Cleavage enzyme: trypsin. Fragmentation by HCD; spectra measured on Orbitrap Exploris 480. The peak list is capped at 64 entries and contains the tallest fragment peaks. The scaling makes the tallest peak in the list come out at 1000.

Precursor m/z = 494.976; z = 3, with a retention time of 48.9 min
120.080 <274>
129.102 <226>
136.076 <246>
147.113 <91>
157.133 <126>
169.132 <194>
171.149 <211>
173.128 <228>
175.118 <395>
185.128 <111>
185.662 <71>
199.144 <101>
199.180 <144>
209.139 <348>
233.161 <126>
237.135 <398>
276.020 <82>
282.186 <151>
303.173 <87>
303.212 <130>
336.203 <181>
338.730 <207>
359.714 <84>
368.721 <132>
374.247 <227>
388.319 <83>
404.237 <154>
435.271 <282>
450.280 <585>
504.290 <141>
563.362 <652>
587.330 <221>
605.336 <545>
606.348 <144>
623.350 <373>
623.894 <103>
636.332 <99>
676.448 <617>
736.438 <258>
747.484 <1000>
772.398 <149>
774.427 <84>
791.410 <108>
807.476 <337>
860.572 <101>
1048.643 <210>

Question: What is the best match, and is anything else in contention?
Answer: HVVVSTIALLFKR
ID confidence: 0.99

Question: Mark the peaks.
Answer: 120.080 [Imm-F], 157.133 [internal IA-CO], 171.149 [internal VV-CO], 175.118 [y1], 185.128 [internal IA], 199.144 [internal VV], 209.139 [a2], 237.135 [b2], 282.186 [y4^2], 303.173 [b6-H2O^2], 303.212 [y2], 336.203 [b3], 338.730 [y5^2], 359.714 [b7-H2O^2], 368.721 [b7^2], 374.247 [y6^2], 404.237 [b8^2], 435.271 [b4], 450.280 [y3], 504.290 [b5-H2O], 563.362 [y4], 605.336 [b6-H2O], 623.350 [b6], 623.894 [y11^2], 676.448 [y5], 736.438 [b7], 747.484 [y6], 807.476 [b8], 860.572 [y7], 1048.643 [y9]

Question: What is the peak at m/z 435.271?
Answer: The annotation at m/z 435.271 is b4, which stands for the first 4 residues (HVVV), charge 1+.

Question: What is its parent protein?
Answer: Kinetochore-associated protein rod-1 (rod-1, Q20849), residues 1726 to 1738.